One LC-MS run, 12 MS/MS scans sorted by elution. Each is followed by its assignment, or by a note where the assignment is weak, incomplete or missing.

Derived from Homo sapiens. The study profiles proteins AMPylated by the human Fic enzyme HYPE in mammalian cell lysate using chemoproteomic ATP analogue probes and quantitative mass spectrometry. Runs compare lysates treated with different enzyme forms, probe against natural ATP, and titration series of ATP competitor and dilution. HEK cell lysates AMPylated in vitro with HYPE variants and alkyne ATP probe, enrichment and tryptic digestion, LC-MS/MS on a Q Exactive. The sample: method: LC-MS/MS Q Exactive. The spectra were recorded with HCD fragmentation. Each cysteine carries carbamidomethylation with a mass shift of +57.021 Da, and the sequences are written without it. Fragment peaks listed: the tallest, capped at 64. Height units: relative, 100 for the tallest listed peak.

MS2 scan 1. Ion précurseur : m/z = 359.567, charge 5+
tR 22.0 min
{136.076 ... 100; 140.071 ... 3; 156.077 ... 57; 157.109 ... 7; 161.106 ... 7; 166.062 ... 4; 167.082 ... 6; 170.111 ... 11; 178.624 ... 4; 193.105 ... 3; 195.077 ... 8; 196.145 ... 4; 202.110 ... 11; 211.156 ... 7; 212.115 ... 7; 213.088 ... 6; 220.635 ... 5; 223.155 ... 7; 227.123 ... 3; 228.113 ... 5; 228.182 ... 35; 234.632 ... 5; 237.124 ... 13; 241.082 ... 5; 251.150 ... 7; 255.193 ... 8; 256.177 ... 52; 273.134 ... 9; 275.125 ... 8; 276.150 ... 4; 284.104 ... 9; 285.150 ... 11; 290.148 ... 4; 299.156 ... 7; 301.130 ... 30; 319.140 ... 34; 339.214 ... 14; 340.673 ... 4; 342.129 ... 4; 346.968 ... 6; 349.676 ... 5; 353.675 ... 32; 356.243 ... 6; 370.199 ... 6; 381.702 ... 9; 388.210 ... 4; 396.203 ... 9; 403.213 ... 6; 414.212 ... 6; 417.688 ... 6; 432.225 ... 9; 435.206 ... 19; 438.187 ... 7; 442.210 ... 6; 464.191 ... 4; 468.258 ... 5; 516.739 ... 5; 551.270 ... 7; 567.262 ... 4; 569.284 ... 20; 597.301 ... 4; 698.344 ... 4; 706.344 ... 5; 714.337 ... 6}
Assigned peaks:
- 156.077: y(1)
- 319.140: y(2)
- 432.225: y(3)
- 569.284: y(4)
- 706.344: y(5)
- 353.675: y(5)++
- 435.206: y(6)++
- 516.739: y(7)++
- 567.262: y(8)++
- 256.177: b(2)
- 403.213: b(3)
- 202.110: b(3)++
- 301.130: y(2)-H2O
- 414.212: y(3)-H2O
- 551.270: y(4)-H2O
- 339.214: b(3)-CH4SO
- 193.105: b(3)-H2O++
- 468.258: b(4)-CH4SO
- 597.301: b(5)-CH4SO
- 698.344: b(6)-CH4SO
- 228.182: a(2)
- 223.155: int(HI-CO)
- 251.150: int(HI)
- 275.125: int(HH)
- 388.210: int(HHI)
- 438.187: int(YHH)
- 464.191: int(YYH)
- 136.076: imm(Y)
Rank 1: RVM(+15.99)EETYYHHIYH, probability 99%
Intensity explained: 68%

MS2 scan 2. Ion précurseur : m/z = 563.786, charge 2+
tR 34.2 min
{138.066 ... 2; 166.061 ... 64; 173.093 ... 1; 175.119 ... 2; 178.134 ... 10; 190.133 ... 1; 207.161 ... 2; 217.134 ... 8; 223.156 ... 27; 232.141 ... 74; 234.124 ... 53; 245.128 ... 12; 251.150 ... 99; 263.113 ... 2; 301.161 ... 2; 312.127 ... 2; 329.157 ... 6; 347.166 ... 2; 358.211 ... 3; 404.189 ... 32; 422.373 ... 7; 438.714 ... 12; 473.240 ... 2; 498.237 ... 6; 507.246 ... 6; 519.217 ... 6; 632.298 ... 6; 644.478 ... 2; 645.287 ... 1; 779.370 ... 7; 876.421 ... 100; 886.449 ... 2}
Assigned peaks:
- 175.119: y(1)
- 232.141: y(2)
- 347.166: y(3)
- 404.189: y(4)
- 519.217: y(5)
- 632.298: y(6)
- 779.370: y(7)
- 876.421: y(8)
- 438.714: y(8)++
- 507.246: y(9)++
- 251.150: b(2)
- 329.157: y(3)-H2O
- 498.237: y(9)-H2O++
- 223.156: a(2)
- 217.134: int(PF-CO)
- 245.128: int(PF)
- 358.211: int(PFI)
- 473.240: int(PFID)
- 645.287: int(PFIDGN(+0.98))
Rank 1: IHPFIDGN(+0.98)GR, probability 99%
Intensity explained: 73%

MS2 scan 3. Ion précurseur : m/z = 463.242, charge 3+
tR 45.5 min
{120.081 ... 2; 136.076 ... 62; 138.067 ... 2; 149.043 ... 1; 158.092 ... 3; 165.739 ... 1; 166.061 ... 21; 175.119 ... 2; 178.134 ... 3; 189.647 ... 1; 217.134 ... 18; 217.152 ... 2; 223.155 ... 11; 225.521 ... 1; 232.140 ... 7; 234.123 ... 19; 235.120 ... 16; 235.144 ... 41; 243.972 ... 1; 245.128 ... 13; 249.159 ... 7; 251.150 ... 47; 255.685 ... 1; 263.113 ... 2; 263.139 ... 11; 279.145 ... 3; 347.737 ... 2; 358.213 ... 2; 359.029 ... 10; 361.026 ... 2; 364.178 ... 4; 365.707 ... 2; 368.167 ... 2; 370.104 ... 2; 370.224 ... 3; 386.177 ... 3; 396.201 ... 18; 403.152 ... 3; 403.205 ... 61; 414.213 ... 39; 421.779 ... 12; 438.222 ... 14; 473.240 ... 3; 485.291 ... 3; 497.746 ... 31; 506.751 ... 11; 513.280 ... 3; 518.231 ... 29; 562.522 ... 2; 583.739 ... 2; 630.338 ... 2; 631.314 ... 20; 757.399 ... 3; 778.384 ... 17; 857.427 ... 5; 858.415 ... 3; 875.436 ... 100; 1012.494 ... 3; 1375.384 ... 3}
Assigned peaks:
- 175.119: y(1)
- 232.140: y(2)
- 403.205: y(4)
- 518.231: y(5)
- 631.314: y(6)
- 778.384: y(7)
- 875.436: y(8)
- 438.222: y(8)++
- 1012.494: y(9)
- 506.751: y(9)++
- 263.139: b(2)
- 513.280: b(4)
- 757.399: b(6)
- 158.092: y(1)-NH3
- 386.177: y(4)-NH3
- 857.427: y(8)-H2O
- 858.415: y(8)-NH3
- 497.746: y(9)-H2O++
- 245.128: b(2)-H2O
- 358.213: b(3)-H2O
- 235.144: a(2)
- 223.155: int(IH-CO)
- 235.120: int(HP)
- 251.150: int(IH)
- 414.213: int(YIH)
- 473.240: int(PFID)
- 120.081: imm(F)
- 136.076: imm(Y)
Rank 1: VYIHPFIDGNGR, probability 99%
Intensity explained: 78%

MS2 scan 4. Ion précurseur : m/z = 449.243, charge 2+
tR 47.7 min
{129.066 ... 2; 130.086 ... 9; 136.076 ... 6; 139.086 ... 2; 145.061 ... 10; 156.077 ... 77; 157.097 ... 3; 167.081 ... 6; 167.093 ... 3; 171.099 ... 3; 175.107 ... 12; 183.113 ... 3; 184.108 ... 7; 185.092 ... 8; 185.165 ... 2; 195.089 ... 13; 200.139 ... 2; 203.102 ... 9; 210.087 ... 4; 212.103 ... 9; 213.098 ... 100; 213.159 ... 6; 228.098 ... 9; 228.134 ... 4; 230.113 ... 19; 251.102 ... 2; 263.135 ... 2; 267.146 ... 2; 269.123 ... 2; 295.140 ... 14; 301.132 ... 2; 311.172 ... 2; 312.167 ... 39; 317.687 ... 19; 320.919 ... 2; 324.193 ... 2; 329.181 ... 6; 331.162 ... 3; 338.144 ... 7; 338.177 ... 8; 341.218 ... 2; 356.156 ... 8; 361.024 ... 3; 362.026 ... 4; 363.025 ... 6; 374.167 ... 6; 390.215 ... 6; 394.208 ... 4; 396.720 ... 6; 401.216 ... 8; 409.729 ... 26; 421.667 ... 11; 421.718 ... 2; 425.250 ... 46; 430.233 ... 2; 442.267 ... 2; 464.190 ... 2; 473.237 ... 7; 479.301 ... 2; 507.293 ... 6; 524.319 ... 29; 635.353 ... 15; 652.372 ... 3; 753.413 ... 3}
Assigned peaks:
- 156.077: y(1)
- 213.098: y(2)
- 312.167: y(3)
- 425.250: y(4)
- 524.319: y(5)
- 652.372: y(6)
- 145.061: b(1)
- 374.167: b(3)
- 473.237: b(4)
- 195.089: y(2)-H2O
- 635.353: y(6)-NH3
- 228.098: b(2)-H2O
- 356.156: b(3)-H2O
- 157.097: int(VG)
- 185.165: int(VL-CO)
- 200.139: int(QV-CO)
- 212.103: int(TQ-H2O)
- 213.159: int(VL)
- 228.134: int(QV)
- 230.113: int(TQ)
- 311.172: int(TQV-H2O)
- 329.181: int(TQV)
- 341.218: int(QVL)
- 442.267: int(TQVL)
Rank 1: (+43.01)-TTQVLVGH, probability 99%
Intensity explained: 65%

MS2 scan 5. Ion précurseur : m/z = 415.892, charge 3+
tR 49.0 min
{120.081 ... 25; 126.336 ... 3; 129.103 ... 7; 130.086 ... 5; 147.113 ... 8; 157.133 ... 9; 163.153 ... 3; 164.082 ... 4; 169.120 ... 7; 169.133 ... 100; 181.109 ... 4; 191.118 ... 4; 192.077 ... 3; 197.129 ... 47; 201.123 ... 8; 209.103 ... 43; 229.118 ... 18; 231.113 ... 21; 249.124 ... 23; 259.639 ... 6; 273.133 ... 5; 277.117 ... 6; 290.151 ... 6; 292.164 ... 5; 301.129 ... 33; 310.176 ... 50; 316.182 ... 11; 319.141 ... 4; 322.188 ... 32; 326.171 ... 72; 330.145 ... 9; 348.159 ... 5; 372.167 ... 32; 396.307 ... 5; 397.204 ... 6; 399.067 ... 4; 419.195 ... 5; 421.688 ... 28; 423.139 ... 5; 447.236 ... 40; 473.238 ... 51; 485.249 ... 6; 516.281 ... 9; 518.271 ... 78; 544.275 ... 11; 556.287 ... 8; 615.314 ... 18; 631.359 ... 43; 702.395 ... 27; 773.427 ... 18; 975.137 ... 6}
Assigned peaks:
- 147.113: y(1)
- 310.176: y(2)
- 447.236: y(3)
- 518.271: y(4)
- 259.639: y(4)++
- 631.359: y(5)
- 316.182: y(5)++
- 702.395: y(6)
- 773.427: y(7)
- 197.129: b(2)
- 326.171: b(3)
- 473.238: b(4)
- 544.275: b(5)
- 615.314: b(6)
- 129.103: y(1)-H2O
- 130.086: y(1)-NH3
- 292.164: y(2)-H2O
- 169.133: a(2)
- 516.281: a(5)
- 181.109: int(AH-CO)
- 201.123: int(VE-CO)
- 209.103: int(AH)
- 229.118: int(VE)
- 249.124: int(EF-CO)
- 273.133: int(HY-CO)
- 277.117: int(EF)
- 290.151: int(FAA)
- 301.129: int(HY)
- 322.188: int(LAH)
- 330.145: int(EFA-H2O)
- 348.159: int(EFA)
- 372.167: int(AHY)
- 419.195: int(EFAA)
- 485.249: int(LAHY)
- 120.081: imm(F)
Rank 1: PVEFAALAHYK, probability 99%
Intensity explained: 88%

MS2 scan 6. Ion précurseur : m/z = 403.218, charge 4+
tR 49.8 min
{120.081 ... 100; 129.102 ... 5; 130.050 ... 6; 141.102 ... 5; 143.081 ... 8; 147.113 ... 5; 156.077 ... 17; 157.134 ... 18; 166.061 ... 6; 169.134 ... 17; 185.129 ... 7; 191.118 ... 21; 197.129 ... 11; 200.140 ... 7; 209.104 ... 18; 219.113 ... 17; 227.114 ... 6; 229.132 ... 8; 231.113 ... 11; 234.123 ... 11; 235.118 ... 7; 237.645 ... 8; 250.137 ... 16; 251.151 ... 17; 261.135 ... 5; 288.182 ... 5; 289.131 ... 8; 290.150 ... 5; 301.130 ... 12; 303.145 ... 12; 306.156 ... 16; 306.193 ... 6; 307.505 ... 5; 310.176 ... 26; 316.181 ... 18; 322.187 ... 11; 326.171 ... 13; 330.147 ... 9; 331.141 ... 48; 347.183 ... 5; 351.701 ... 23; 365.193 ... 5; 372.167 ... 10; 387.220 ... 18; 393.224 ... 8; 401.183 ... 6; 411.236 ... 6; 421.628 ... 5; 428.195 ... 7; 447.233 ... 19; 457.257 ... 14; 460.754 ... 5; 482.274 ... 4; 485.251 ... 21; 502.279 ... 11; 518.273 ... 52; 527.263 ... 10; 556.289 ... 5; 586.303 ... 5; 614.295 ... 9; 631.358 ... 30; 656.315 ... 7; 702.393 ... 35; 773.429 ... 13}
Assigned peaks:
- 147.113: y(1)
- 310.176: y(2)
- 447.233: y(3)
- 518.273: y(4)
- 631.358: y(5)
- 316.181: y(5)++
- 702.393: y(6)
- 351.701: y(6)++
- 773.429: y(7)
- 387.220: y(7)++
- 460.754: y(8)++
- 307.505: y(8)+++
- 365.193: b(3)
- 129.102: y(1)-H2O
- 347.183: b(3)-H2O
- 200.140: a(2)
- 143.081: int(AA)
- 157.134: int(AL-CO)
- 169.134: int(PV-CO)
- 185.129: int(AL)
- 191.118: int(FA-CO)
- 197.129: int(PV)
- 209.104: int(AH)
- 219.113: int(FA)
- 235.118: int(HP)
- 251.151: int(LH)
- 290.150: int(FAA)
- 301.130: int(HY)
- 322.187: int(LAH)
- 326.171: int(PVE)
- 372.167: int(AHY)
- 393.224: int(ALAH)
- 485.251: int(LAHY)
- 120.081: imm(F)
Rank 1: NLHPVEFAALAHYK, probability 99%
Intensity explained: 67%

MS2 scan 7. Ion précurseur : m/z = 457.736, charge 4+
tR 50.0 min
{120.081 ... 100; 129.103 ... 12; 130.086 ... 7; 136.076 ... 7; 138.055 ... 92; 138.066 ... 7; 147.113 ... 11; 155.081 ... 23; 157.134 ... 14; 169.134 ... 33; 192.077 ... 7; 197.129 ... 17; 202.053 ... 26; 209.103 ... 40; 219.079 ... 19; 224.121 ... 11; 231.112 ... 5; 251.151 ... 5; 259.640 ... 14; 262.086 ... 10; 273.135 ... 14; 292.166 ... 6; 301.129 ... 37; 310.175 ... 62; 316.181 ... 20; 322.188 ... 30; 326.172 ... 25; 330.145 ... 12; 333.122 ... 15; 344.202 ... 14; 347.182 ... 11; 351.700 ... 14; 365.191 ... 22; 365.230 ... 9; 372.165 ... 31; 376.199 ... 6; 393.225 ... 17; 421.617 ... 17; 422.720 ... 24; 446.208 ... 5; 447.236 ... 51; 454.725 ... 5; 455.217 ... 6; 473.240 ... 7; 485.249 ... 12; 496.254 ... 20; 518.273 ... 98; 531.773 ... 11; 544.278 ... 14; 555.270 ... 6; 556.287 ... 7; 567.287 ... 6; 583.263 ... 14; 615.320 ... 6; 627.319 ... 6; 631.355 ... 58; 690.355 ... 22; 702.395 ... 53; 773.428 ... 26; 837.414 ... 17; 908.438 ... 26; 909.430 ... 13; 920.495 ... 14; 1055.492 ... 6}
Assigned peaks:
- 147.113: y(1)
- 310.175: y(2)
- 447.236: y(3)
- 224.121: y(3)++
- 518.273: y(4)
- 259.640: y(4)++
- 631.355: y(5)
- 316.181: y(5)++
- 702.395: y(6)
- 351.700: y(6)++
- 773.428: y(7)
- 920.495: y(8)
- 219.079: b(2)
- 333.122: b(3)
- 446.208: b(4)
- 583.263: b(5)
- 908.438: b(8)
- 454.725: b(8)++
- 1055.492: b(9)
- 129.103: y(1)-H2O
- 130.086: y(1)-NH3
- 292.166: y(2)-H2O
- 155.081: b(2)-CH4SO
- 555.270: a(5)
- 169.134: int(PV-CO)
- 197.129: int(PV)
- 209.103: int(AH)
- 251.151: int(LH)
- 262.086: int(M(+15.99)N)
- 273.135: int(HY-CO)
- 301.129: int(HY)
- 322.188: int(LAH)
- 326.172: int(PVE)
- 365.191: int(NLH)
- 372.165: int(AHY)
- 393.225: int(ALAH)
- 473.240: int(PVEF)
- 485.249: int(LAHY)
- 544.278: int(PVEFA)
- 120.081: imm(F)
- 136.076: imm(Y)
Rank 1: AM(+15.99)NLHPVEFAALAHYK, probability 99%
Intensity explained: 74%

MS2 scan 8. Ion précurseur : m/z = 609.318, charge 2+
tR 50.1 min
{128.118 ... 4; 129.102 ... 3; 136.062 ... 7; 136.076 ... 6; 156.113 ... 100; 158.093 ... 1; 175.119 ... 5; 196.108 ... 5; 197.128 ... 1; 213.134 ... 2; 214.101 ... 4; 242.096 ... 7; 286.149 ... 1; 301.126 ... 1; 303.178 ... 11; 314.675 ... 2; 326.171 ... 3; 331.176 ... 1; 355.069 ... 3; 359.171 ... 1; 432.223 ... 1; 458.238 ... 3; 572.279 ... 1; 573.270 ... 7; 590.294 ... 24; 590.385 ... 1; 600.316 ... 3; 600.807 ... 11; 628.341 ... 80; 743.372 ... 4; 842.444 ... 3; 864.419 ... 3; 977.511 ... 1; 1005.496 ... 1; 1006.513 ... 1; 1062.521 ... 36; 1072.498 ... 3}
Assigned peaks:
- 175.119: y(1)
- 303.178: y(3)
- 432.223: y(4)
- 628.341: y(6)
- 314.675: y(6)++
- 743.372: y(7)
- 842.444: y(8)
- 1005.496: y(9)
- 1062.521: y(10)
- 590.294: b(5)
- 158.093: y(1)-NH3
- 286.149: y(3)-NH3
- 572.279: b(5)-H2O
- 600.316: precursor-H2O++
- 600.807: precursor-NH3++
- 197.128: int(PV)
- 326.171: int(PVE)
- 136.076: imm(Y)
Rank 1: (+42.01)-LGYVDPVEAGR, probability 90%
Intensity explained: 55%

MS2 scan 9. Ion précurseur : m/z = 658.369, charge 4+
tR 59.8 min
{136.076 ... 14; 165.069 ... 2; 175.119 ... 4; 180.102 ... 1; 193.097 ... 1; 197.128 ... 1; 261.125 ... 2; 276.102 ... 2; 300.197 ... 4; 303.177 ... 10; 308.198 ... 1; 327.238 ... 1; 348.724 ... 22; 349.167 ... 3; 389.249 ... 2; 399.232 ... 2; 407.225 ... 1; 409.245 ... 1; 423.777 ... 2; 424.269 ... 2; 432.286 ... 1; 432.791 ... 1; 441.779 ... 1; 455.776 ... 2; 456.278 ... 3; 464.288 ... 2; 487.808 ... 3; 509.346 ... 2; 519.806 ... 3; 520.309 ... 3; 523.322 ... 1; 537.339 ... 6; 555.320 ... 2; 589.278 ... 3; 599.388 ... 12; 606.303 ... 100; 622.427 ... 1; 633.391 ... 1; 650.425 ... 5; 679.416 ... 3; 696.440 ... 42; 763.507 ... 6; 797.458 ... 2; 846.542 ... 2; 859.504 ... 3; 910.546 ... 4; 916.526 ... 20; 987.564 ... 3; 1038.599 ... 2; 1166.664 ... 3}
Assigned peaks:
- 175.119: y(1)
- 389.249: y(3)
- 599.388: y(5)
- 300.197: y(5)++
- 696.440: y(6)
- 348.724: y(6)++
- 859.504: y(7)
- 916.526: y(8)
- 987.564: y(9)
- 679.416: y(6)-NH3
- 193.097: b(4)-NH3++
- 261.125: int(LM(+15.99))
- 308.198: int(PPI)
- 409.245: int(PPIT)
- 136.076: imm(Y)
Rank 1: GRTSRLLM(+15.99)NLILMQAGYPPITIR, probability 45%; GRTSRLLMNLILM(+15.99)QAGYPPITIR, probability 45%
Too few site-determining ions to place the modification firmly.

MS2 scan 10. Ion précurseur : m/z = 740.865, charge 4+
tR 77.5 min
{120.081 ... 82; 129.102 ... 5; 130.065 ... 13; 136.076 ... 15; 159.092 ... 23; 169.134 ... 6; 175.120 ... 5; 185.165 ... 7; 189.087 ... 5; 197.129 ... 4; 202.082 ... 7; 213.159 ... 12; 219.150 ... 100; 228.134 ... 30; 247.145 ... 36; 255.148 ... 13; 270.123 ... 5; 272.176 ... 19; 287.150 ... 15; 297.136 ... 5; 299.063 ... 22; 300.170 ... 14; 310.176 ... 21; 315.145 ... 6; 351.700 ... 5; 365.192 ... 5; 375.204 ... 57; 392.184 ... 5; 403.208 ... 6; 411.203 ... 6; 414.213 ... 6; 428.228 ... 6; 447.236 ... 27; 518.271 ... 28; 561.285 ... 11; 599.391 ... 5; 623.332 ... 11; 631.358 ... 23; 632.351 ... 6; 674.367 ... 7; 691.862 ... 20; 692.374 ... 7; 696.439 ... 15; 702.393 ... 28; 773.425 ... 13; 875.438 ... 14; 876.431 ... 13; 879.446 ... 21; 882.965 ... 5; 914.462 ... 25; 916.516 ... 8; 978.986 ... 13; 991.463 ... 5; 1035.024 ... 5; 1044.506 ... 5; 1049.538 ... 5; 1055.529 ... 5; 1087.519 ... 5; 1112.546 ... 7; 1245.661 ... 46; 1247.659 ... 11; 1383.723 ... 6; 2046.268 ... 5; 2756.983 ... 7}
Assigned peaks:
- 310.176: y(2)
- 447.236: y(3)
- 518.271: y(4)
- 631.358: y(5)
- 702.393: y(6)
- 351.700: y(6)++
- 773.425: y(7)
- 1049.538: y(9)
- 1245.661: y(11)
- 623.332: y(11)++
- 691.862: y(12)++
- 914.462: y(16)++
- 978.986: y(17)++
- 247.145: b(2)
- 375.204: b(3)
- 561.285: b(4)
- 674.367: b(5)
- 875.438: b(7)
- 129.102: y(1)-H2O
- 219.150: a(2)
- 169.134: int(PV-CO)
- 197.129: int(PV)
- 202.082: int(NS)
- 228.134: int(VQ)
- 272.176: int(WL-CO)
- 287.150: int(QW-CO)
- 300.170: int(WL)
- 315.145: int(QW)
- 365.192: int(NLH)
- 414.213: int(VQW)
- 428.228: int(QWL)
- 120.081: imm(F)
- 136.076: imm(Y)
- 159.092: imm(W)
Rank 1: FVQWLNSEEAM(+15.99)NLHPVEFAALAHYK, probability 99%
Intensity explained: 75%

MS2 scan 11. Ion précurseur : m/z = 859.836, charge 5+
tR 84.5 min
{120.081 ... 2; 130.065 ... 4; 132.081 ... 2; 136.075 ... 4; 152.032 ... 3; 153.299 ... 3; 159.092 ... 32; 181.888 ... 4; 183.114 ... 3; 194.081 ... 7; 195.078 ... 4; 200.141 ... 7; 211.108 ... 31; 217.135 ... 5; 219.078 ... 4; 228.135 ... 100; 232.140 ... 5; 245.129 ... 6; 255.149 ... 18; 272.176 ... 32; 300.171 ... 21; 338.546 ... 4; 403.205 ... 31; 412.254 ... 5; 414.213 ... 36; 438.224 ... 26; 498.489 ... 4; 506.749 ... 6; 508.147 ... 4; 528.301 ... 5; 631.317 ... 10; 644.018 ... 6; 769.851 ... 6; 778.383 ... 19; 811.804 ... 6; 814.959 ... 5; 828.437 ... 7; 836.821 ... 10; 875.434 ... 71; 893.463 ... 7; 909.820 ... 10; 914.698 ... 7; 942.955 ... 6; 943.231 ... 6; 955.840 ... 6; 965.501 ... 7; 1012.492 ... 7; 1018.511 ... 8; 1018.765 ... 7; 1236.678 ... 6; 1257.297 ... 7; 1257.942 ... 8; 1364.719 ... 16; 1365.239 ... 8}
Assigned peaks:
- 232.140: y(2)
- 403.205: y(4)
- 631.317: y(6)
- 778.383: y(7)
- 875.434: y(8)
- 438.224: y(8)++
- 1012.492: y(9)
- 506.749: y(9)++
- 814.959: y(14)++
- 909.820: y(24)+++
- 228.135: b(2)
- 414.213: b(3)
- 211.108: b(2)-NH3
- 200.141: a(2)
- 217.135: int(PF-CO)
- 219.078: int(AM(+15.99))
- 245.129: int(PF)
- 272.176: int(WL-CO)
- 300.171: int(WL)
- 120.081: imm(F)
- 136.075: imm(Y)
- 159.092: imm(W)
Rank 1: VQWLNSEEAM(+15.99)NLHPVEFAALAHYKLVYIHPFIDGNGR, probability 90%
Intensity explained: 70%

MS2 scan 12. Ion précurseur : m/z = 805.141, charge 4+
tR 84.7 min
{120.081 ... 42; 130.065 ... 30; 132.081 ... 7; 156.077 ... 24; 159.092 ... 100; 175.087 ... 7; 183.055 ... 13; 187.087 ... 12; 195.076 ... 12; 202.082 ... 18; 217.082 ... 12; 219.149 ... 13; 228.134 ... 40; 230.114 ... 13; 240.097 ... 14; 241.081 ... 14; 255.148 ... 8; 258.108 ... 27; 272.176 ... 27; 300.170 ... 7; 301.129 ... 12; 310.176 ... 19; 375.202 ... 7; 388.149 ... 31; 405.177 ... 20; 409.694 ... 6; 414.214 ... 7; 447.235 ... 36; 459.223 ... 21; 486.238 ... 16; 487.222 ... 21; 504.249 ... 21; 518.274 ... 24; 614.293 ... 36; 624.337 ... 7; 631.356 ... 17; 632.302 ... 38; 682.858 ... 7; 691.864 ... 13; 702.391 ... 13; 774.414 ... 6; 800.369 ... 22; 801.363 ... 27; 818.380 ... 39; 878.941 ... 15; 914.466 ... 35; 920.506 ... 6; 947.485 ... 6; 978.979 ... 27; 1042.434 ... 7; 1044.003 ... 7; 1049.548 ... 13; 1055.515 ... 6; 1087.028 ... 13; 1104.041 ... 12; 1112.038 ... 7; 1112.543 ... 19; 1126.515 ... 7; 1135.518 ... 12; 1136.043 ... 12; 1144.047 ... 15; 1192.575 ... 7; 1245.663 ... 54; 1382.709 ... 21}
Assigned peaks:
- 310.176: y(2)
- 447.235: y(3)
- 518.274: y(4)
- 631.356: y(5)
- 702.391: y(6)
- 920.506: y(8)
- 1049.548: y(9)
- 1245.663: y(11)
- 1382.709: y(12)
- 691.864: y(12)++
- 878.941: y(15)++
- 914.466: y(16)++
- 978.979: y(17)++
- 1087.028: y(19)++
- 1144.047: y(20)++
- 258.108: b(2)
- 405.177: b(3)
- 504.249: b(4)
- 632.302: b(5)
- 818.380: b(6)
- 682.858: y(12)-H2O++
- 1112.038: y(20)-CH4SO++
- 1135.518: y(20)-NH3++
- 240.097: b(2)-H2O
- 241.081: b(2)-NH3
- 388.149: b(3)-NH3
- 486.238: b(4)-H2O
- 487.222: b(4)-NH3
- 614.293: b(5)-H2O
- 800.369: b(6)-H2O
- 801.363: b(6)-NH3
- 230.114: a(2)
- 202.082: int(NS)
- 217.082: int(SE)
- 228.134: int(VQ)
- 272.176: int(WL-CO)
- 300.170: int(WL)
- 301.129: int(HY)
- 375.202: int(FVQ)
- 414.214: int(VQW)
- 120.081: imm(F)
- 159.092: imm(W)
Rank 1: QEFVQWLNSEEAM(+15.99)NLHPVEFAALAHYK, probability 99%
Intensity explained: 80%